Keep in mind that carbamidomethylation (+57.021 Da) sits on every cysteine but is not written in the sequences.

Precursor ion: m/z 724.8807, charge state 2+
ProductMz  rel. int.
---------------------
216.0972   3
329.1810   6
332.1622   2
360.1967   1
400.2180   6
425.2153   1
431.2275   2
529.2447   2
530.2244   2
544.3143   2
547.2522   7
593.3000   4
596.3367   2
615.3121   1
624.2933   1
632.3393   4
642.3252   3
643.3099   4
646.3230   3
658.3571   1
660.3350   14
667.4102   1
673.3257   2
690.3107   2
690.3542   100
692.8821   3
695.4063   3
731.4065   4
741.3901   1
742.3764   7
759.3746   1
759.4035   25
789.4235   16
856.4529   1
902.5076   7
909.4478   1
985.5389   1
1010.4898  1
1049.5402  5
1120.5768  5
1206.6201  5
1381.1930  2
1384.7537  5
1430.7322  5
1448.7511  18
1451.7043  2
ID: TNLAM[+15.9949]LVPPASYR (confidence 0.99)
PTMs: oxidation on M5; Molecular formula: C64H105N17O19S; Precursor mass error: -1.7 ppm; Bonds covered: 8 of 12; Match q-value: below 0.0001
Explained peaks: 690.3542 y6, 759.4035 b7, 1448.7511 p, 789.4235 y7, 660.3350 b6, 902.5076 y8, 547.2522 b5, 742.3764 b7-17, 329.1810 b3, 400.2180 b4, 1120.5768 y10, 1049.5402 y9, 643.3099 b6-17, 731.4065 a7, 632.3393 a6, 593.3000 y5, 692.8821 p-64(2+), 216.0972 b2, 695.4063 b7-64, 642.3252 b6-18, 673.3257 y6-17, 596.3367 b6-64, 529.2447 b5-18, 431.2275 int(AM[+15.9949]LV), 530.2244 b5-17, 332.1622 int(LAM[+15.9949]), 856.4529 b8, 741.3901 b7-18, 425.2153 y3, 985.5389 y9-64, 360.1967 int(M[+15.9949]LV)

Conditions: Species sampled: Akkermansia muciniphila ATCC BAA-835. Recorded for this sample: strain: ATCC BAA-835; treatment: monoculture; medium: BHI base medium; material: cell pellet; time: 24 h. The peptides come from proteins digested with trypsin. Source instrument: timsTOF Pro.